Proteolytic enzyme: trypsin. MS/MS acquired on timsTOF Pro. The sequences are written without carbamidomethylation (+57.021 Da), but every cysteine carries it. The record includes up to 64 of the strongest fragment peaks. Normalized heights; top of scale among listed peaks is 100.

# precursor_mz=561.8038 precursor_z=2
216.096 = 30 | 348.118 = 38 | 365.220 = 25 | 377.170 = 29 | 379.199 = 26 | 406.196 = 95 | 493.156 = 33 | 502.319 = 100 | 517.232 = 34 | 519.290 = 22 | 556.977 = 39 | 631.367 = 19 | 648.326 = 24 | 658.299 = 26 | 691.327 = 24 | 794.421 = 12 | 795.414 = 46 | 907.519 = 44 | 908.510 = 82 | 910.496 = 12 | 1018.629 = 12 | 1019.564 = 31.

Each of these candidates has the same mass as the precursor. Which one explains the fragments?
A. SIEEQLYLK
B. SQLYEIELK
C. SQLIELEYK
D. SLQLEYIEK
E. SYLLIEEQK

It is B, SQLYEIELK.

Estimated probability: 0.99
Interpreted peaks: 216.096 b2, 406.196 int. LYE, 502.319 y4, 631.367 y5, 794.421 y6, 907.519 y7